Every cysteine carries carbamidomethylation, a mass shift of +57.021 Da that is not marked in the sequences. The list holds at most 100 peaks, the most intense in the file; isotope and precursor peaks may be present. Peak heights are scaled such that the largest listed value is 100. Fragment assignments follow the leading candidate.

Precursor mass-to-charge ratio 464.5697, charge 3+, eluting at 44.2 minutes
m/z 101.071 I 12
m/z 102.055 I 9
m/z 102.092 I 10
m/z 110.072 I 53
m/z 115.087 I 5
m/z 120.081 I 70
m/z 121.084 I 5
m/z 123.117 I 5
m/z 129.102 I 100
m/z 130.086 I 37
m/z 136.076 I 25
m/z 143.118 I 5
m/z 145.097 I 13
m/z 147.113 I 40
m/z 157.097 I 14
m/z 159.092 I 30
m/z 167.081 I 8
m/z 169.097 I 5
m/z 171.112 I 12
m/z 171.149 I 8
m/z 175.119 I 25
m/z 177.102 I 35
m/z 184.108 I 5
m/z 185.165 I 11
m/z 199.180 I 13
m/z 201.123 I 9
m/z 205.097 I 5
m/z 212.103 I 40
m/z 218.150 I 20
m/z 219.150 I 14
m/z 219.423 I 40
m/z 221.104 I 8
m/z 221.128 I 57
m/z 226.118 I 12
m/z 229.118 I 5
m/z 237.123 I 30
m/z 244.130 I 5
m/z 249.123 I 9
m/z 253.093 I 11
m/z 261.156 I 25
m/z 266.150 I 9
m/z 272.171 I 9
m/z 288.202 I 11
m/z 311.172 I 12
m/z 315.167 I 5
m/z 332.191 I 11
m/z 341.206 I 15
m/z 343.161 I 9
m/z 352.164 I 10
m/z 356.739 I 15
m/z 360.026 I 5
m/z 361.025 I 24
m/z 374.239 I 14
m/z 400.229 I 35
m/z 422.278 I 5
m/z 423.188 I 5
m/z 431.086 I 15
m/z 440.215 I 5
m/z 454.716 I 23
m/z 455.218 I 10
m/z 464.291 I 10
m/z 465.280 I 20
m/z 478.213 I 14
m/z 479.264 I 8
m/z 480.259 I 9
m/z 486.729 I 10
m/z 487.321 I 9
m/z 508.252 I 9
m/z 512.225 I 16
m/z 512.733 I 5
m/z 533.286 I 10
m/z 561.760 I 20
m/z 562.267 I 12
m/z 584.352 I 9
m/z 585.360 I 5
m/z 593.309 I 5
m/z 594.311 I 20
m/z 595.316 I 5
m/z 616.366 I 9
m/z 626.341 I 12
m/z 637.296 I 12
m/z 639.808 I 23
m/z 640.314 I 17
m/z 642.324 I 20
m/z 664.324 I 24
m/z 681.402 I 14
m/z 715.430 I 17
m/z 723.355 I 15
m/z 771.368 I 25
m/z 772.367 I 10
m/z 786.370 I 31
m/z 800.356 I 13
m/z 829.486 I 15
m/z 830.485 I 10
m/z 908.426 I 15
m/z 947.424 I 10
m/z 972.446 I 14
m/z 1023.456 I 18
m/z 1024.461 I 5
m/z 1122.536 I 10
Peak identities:
- 147.113: y1 +K
- 218.150: y2 +A
- 332.191: y3 +N
- 479.264: y4 +F
- 642.324: y5 +Y
- 771.368: y6 +E
- 908.426: y7 +H
- 454.716: y7^2+
- 1023.456: y8 +D
- 512.225: y8^2+
- 1122.536: y9 +V
- 561.760: y9^2+
- 639.808: y11^2+ +GV
- 171.112: b2 +IG
- 311.172: b6^2+
- 129.102: y1-H2O
- 130.086: y1-NH3
- 201.123: y2-NH3
- 315.167: y3-NH3
- 143.118: a2
- 352.164: int. VDH
- 102.055: immonium E
- 110.072: immonium H
- 120.081: immonium F
- 136.076: immonium Y
- 121.084: immonium F iso1
- 455.218: y7^2+ iso1
- 562.267: y9^2+ iso1
- 640.314: y11^2+ iso1
- 772.367: y6 iso1
- 1024.461: y8 iso1
Proposed sequence: IGVVDHEYFNAK [99%]
Formula: C64H94N16O19; Monoisotopic mass: 1390.6881 Da; Error: -0.6 ppm; Share of listed intensity explained: 40%; Backbone bonds with an ion: 11 of 11; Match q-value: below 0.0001; Protein: ORF (ORF, Q8I7Q1); Measured neutral mass: 1390.687 Da

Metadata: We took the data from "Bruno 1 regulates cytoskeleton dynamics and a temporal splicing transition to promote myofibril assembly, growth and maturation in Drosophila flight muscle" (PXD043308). Species of origin: Drosophila melanogaster. Sample details: material: flight muscle. The digestion used trypsin. Instrument = Q Exactive HF; fragmentation = HCD.